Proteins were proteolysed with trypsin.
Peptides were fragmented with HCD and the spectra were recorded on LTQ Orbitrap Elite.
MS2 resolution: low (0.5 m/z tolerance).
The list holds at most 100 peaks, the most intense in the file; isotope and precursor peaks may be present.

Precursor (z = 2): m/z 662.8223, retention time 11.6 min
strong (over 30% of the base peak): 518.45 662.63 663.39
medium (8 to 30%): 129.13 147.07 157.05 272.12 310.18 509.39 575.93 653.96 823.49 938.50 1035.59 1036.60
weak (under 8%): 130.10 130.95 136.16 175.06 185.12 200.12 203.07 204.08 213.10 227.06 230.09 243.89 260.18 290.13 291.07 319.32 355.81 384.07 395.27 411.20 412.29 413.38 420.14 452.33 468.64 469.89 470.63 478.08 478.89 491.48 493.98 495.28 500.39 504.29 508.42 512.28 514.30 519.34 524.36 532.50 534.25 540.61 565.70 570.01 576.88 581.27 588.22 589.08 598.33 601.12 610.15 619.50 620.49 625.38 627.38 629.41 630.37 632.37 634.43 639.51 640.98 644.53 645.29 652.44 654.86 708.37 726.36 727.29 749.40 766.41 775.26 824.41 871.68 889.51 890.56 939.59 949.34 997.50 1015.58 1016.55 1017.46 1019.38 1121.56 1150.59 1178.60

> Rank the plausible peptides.
SSDPDGNKLTYK
Assignment confidence: 0.99

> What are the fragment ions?
310.18 (y2), 411.20 (y3), 524.36 (y4), 652.44 (y5), 766.41 (y6), 823.49 (y7), 938.50 (y8), 1035.59 (y9), 518.45 (y9^2), 575.93 (y10^2), 175.06 (b2), 290.13 (b3), 129.13 (y1-H2O), 634.43 (y5-H2O), 749.40 (y6-NH3), 1017.46 (y9-H2O), 509.39 (y9-H2O^2), 157.05 (b2-H2O), 272.12 (b3-H2O), 997.50 (b10-H2O), 147.07 (a2 or y1), 653.96 (prec-H2O^2), 136.16 (imm Y), 824.41 (y7 iso1), 939.59 (y8 iso1), 1036.60 (y9 iso1)